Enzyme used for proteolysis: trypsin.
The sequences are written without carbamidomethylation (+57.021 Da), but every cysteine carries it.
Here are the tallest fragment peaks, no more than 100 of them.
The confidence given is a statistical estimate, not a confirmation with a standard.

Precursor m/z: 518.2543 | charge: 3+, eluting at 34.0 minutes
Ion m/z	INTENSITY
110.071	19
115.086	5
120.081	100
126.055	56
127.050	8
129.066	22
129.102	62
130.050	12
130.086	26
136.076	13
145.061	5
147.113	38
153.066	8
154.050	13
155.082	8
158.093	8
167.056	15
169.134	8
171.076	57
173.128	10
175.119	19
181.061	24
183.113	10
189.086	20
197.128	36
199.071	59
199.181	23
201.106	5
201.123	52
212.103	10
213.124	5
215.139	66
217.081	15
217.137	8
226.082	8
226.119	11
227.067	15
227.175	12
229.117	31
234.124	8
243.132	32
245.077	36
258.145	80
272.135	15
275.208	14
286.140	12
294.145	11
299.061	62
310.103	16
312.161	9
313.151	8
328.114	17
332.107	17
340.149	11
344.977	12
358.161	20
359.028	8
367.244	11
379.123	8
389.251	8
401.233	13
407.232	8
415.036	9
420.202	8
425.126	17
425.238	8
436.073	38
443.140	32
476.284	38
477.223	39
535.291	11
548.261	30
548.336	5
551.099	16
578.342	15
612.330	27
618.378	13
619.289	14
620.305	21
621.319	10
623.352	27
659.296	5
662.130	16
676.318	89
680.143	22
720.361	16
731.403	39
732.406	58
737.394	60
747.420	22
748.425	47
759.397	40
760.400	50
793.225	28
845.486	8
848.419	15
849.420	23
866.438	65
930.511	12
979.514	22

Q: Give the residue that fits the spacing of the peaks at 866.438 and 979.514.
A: Delta = 113.076; match: leucine or isoleucine (L/I) (residue mass 113.084).

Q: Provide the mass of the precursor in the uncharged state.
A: With 1.00728 as the proton mass, (m/z − 1.00728) × 3 = 1551.741 Da.

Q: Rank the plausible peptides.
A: ESEDLLENFSNKK - 0.99

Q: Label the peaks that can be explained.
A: 120.081 imm F | 129.102 y1-H2O | 130.086 y1-NH3 | 147.113 y1 | 189.086 a2 | 199.071 b2-H2O | 217.081 b2 | 275.208 y2 | 328.114 b3-H2O | 332.107 SED internal | 340.149 EDL-H2O internal | 358.161 EDL internal | 389.251 y3 | 443.140 b4-H2O | 476.284 y4 | 623.352 y5 | 720.361 y6-NH3 | 737.394 y6 | 848.419 y7-H2O | 866.438 y7 | 979.514 y8